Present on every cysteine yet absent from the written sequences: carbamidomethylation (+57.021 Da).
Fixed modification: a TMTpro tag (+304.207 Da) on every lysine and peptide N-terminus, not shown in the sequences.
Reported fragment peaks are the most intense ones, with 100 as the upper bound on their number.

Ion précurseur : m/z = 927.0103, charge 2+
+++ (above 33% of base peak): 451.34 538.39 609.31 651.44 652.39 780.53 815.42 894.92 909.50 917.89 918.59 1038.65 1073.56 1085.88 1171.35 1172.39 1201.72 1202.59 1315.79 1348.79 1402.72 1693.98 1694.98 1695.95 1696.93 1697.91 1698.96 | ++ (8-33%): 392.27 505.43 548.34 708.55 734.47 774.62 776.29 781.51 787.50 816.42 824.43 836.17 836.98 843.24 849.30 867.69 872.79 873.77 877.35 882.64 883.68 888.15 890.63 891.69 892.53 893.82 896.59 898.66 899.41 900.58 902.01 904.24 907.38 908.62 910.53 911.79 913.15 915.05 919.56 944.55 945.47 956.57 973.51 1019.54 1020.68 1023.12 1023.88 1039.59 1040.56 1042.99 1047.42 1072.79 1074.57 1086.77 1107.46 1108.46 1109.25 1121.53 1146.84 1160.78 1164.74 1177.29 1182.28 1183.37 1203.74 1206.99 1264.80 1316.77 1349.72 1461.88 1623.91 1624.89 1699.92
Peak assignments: y1 +K 451.34; y2 +S 538.39; y3 +L 651.44; y4 +E 780.53; y5 +E 909.50; y6 +E 1038.65; y7 +Y 1201.72; y8 +F 1348.79; y9 +I 1461.88; b1 +S 392.27; b2 +I 505.43; b4 +FY 815.42; b5 +E 944.55; b6 +E 1073.56; b7 +E 1202.59; b8 +L 1315.79; b9 +S 1402.72; a4 787.50; precursor-H2O++ 917.89; y4 isotope 781.51; b4 isotope 816.42; y5 isotope 910.53; b5 isotope 945.47; y6 isotope 1039.59; b6 isotope 1074.57; b7 isotope 1203.74; b8 isotope 1316.77; y8 isotope 1349.72
Candidate: SIFYEEELSK
Confidence: 0.99
Monoisotopic mass: 1852.0115 Da; From protein: Serine/threonine-protein kinase MRCK alpha (CDC42BPA, Q5VT25); Position in protein: 697-706; Organism: Homo sapiens; Neutral mass: 1852.006 Da; Stretches of unproven order: none

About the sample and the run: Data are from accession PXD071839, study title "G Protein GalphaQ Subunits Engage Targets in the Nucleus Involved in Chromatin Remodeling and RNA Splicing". Species sampled: Homo sapiens. Sample conditions: strain: HEK293A; material: cells; extract: streptavidin pulldown of biotinylated proteins; multiplexed conditions: Galphaq(Q209L)-TurboID, Galphaq(wild type)-TurboID, TurboID-CaaX control. Digest: trypsin. Mass spectrometer Orbitrap Fusion, fragmentation CID. Fragment m/z values are accurate only to about 0.5.